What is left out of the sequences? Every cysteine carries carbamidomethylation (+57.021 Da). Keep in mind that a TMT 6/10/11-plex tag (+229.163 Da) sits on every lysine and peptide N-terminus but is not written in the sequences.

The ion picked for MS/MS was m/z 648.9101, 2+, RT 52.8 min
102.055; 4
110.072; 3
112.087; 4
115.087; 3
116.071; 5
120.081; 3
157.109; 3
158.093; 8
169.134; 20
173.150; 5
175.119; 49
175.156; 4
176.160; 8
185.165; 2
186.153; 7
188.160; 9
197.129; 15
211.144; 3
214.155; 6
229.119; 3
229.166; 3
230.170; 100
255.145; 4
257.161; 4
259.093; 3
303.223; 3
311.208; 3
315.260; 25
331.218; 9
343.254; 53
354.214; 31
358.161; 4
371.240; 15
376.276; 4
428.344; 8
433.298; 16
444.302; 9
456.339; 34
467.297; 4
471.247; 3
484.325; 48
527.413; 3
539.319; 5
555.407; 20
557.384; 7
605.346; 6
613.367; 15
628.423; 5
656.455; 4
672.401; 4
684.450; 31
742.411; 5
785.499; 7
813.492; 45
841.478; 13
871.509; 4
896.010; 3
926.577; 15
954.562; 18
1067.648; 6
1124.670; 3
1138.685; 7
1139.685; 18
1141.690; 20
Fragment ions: 230.17 is tag ion, 343.25 is b1+, 175.12 is y1+, 484.33 is y4+, 813.49 is b5+, 456.34 is b2+, 684.45 is b4+, 354.21 is y3-NH3+, 315.26 is a1+, 555.41 is b3+, 169.13 is int. PV-CO, 954.56 is y8+, 613.37 is y5+, 197.13 is int. PV, 926.58 is b6+, 371.24 is y3+, 841.48 is y7+, 158.09 is y1-NH3+, 428.34 is a2+, 785.50 is a5+, 742.41 is y6+, 467.30 is y4-NH3+, 358.16 is int. VEE, 656.46 is a4+, 102.06 is imm. E, 257.16 is y2-NH3+, 112.09 is imm. R-NH3, 259.09 is int. EE, 471.25 is int. IVEE, 229.12 is int. VE, 157.11 is y1-H2O+, 527.41 is a3+, 211.14 is int. LP
Best candidate: LIVEELPVR, 0.99
Modifications: only the fixed ones | Calculated monoisotopic mass: 1295.8016 Da | Precursor error: +3.1 ppm | Explained intensity: 76% | Bond coverage: 7 of 8 | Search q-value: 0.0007 | Taxon: Mus musculus | Neutral mass: 1295.806 Da | Residues whose order the peaks leave open: P7-V8

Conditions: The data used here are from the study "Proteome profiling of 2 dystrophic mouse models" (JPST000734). Sample source (organism): Mus musculus. The sample: strain: C57BL/6 background; material: tibialis anterior muscle; health: mixed: healthy and Duchenne muscular dystrophy models; time: 16 weeks of age; multiplexed genotypes: wild type, mdx, mdx52 (3 mice each); fraction: IEF fraction 47. Peptides were produced with trypsin as the protease. Fragmentation: HCD; instrument: Q Exactive.